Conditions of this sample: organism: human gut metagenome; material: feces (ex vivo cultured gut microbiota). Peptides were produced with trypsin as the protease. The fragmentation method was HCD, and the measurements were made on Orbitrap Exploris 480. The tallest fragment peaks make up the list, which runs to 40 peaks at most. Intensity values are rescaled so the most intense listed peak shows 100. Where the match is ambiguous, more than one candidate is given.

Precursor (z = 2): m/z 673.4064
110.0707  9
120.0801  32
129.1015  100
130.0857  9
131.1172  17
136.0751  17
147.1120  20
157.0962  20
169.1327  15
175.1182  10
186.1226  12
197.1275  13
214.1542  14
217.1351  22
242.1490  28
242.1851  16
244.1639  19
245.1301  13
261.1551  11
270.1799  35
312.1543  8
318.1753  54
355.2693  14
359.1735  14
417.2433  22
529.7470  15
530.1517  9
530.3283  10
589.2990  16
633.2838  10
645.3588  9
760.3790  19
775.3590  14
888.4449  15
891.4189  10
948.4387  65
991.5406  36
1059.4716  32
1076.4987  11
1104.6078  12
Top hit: IKLPAVSYDIVK (90%)
Precursor error: -2.6 ppm
Backbone bonds with an ion: 3 of 11
Observed mass: 1344.798 Da
Peak labels: y_1-H2O 129.1015, y_1-NH3 130.0857, Y immonium 136.0751, y_1 147.1120, b_2 242.1851, b_3 355.2693, y_9 991.5406